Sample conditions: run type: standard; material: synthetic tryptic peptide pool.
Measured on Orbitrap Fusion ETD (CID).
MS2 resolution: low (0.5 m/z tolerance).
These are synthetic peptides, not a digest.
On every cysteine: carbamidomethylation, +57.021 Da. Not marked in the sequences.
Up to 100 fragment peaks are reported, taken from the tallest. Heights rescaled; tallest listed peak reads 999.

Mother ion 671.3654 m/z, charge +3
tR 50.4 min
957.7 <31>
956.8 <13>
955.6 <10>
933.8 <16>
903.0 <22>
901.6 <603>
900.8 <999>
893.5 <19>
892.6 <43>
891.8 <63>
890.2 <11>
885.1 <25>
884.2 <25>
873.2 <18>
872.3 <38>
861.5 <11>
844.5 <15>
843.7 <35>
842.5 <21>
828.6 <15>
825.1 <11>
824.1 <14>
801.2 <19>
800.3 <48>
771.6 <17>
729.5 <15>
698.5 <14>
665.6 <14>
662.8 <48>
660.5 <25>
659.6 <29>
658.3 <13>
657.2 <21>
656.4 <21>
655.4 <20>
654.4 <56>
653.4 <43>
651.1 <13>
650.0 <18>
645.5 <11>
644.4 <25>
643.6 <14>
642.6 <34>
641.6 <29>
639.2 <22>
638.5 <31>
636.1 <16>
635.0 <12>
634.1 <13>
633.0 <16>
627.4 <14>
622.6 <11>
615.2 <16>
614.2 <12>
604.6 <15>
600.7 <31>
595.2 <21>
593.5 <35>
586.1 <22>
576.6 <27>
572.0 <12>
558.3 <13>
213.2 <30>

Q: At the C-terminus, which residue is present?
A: It is arginine (R).

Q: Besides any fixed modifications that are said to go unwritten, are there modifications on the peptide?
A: Nope.

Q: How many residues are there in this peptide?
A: The peptide is 19 residues long.

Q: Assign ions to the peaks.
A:
y11++ 641.6
y15++ 843.7
y17++ 900.8
b2 213.2
b13++ 642.6
b17++ 884.2

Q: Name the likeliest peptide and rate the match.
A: VIGGSGFLGQHMVEQLLAR
Match confidence: 0.99

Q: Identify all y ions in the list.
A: y11, y15 and y17.